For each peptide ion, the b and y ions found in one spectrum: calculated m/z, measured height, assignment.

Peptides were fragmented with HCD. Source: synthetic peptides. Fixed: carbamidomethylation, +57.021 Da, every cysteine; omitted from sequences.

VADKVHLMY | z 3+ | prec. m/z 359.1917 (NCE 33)
<peaks>
[171.113 26] "b2";
[182.081 100] "y1";
[313.122 16] "y2";
[325.685 11] "b6^2+";
[382.227 4] "b7^2+";
[414.235 19] "b4";
[513.303 14] "b5";
[563.265 9] "y4";
[650.362 57] "b6";
[763.446 5] "b7"
</peaks>

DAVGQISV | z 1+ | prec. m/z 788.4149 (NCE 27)
<peaks>
[118.086 1] "y1";
[187.071 20] "b2";
[205.118 7] "y2";
[286.140 63] "b3";
[318.202 16] "y3";
[343.161 22] "b4";
[446.261 6] "y4";
[471.220 100] "b5";
[503.282 8] "y5";
[584.304 69] "b6";
[602.351 10] "y6";
[671.336 12] "b7"
</peaks>

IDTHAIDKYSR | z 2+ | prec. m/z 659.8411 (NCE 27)
<peaks>
[175.119 5] "y1";
[229.118 5] "b2";
[262.151 2] "y2";
[425.214 4] "y3";
[467.225 12] "b4";
[495.262 30] "y8^2+";
[538.262 20] "b5";
[545.786 100] "y9^2+";
[553.309 21] "y4";
[603.299 24] "y10^2+";
[651.346 48] "b6";
[668.336 16] "y5";
[766.373 12] "b7";
[781.420 27] "y6";
[852.457 33] "y7";
[989.516 2] "y8"
</peaks>

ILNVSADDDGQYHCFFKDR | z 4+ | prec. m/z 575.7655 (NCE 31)
<peaks>
[175.119 16] "y1";
[227.175 29] "b2";
[290.146 4] "y2";
[341.218 21] "b3";
[418.241 4] "y3";
[436.708 2] "y6^2+";
[440.287 2] "b4";
[453.208 3] "y10^3+";
[491.551 1] "y11^3+";
[505.237 8] "y7^2+";
[527.319 1] "b5";
[529.893 1] "y12^3+";
[565.309 5] "y4";
[568.235 4] "y13^3+";
[586.769 13] "y8^2+";
[591.914 4] "y14^3+";
[620.925 2] "y15^3+";
[650.798 3] "y9^2+";
[679.309 35] "y10^2+";
[712.378 6] "y5";
[713.383 4] "b7";
[736.822 28] "y11^2+";
[794.336 32] "y12^2+";
[794.838 24] "b14^2+";
[851.849 52] "y13^2+";
[872.408 12] "y6";
[887.368 33] "y14^2+";
[930.884 100] "y15^2+";
[980.418 7] "y16^2+";
[1009.467 9] "y7";
[1037.440 2] "y17^2+";
[1172.531 6] "y8";
[1357.611 2] "y10"
</peaks>